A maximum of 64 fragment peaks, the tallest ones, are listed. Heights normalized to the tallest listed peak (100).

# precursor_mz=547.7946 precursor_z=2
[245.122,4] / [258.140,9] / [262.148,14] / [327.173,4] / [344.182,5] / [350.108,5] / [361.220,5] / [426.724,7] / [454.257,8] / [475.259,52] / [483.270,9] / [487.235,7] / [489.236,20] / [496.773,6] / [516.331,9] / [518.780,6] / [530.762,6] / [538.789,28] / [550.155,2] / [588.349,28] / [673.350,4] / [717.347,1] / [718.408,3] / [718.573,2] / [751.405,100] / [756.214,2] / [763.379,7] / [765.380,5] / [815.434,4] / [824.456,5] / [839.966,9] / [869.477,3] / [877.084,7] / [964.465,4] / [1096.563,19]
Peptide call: EK(+86.04)YLNVSR - 90%
Matched intensity: 66%; Bond coverage: 6 of 7; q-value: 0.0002; Protein: Eukaryotic translation elongation factor 1 epsilon-1 (Eef1e1, Q9D1M4); Protein positions: 137-144; Species: Mus musculus; Measured neutral mass: 1093.575 Da; Order not fixed by the main ion series: S7-R8
Annotation: 245.122 y2-NH3; 262.148 y2; 344.182 b2; 361.220 y3; 475.259 y4; 483.270 y7(2+); 489.236 b3-H2O; 538.789 parent-H2O(2+); 588.349 y5; 717.347 b5-NH3; 751.405 y6; 815.434 b6-H2O

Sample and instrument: Sample from Mus musculus. The sample: material: kidney. Proteolytic enzyme: trypsin. The peptides were measured on timsTOF Pro. The peak lists were processed by MaxQuant, which moves fragments of known charge to their 1+ m/z.